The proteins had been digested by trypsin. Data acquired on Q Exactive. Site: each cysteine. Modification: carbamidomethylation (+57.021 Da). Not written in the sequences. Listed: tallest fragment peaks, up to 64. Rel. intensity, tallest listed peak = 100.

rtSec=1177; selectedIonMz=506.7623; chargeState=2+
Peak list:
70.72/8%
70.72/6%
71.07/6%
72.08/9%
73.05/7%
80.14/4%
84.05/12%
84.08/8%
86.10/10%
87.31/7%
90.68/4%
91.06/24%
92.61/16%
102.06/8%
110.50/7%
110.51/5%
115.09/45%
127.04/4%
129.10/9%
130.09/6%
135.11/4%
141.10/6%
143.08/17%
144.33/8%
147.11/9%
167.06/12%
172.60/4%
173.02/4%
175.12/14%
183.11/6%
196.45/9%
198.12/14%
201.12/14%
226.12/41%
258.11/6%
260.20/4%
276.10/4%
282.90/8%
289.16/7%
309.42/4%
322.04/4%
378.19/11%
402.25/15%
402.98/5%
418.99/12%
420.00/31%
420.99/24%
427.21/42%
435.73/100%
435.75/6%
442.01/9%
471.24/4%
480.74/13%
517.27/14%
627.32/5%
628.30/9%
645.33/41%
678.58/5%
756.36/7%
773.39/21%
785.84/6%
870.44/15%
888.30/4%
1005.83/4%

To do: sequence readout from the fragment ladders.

The precursor ion at m/z 506.7623 carries charge 2+, so its neutral mass is 1011.510 Da.

y ions in order from the C-terminus, measured from water plus a proton (19.018):
y1 175.12: +156.10 = R
y2 289.16: +114.04 = N
y3 402.25: +113.09 = L/I
y4 517.27: +115.02 = D
y5 645.33: +128.06 = Q
y6 773.39: +128.06 = Q
y7 870.44: +97.05 = P
Gap from the last y ion to MH+: 142.08 = a gap consistent with A + A

Together the steps give [gap 142.08]PQQDLNR, with each open stretch written as its mass. I and L are not distinguished.

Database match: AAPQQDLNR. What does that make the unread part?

142.08 Da is AA, whose residues add up to 142.074.
Whole peptide: calculated 1011.510 Da, measured 1011.510.

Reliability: 99%
Annotation:
y7 2+: 435.73
a2: 115.09
y7-NH3 2+: 427.21
y5: 645.33
PQ internal: 226.12
y6: 773.39
b2: 143.08
y3: 402.25
y7: 870.44
PQ-CO internal: 198.12
y1: 175.12
y4: 517.27
immonium Q-NH3: 84.05
y6-H2O 2+: 378.19
immonium L/I: 86.10
y5-NH3: 628.30
y6-NH3: 756.36
y2: 289.16
y5-H2O: 627.32
y8 2+: 471.24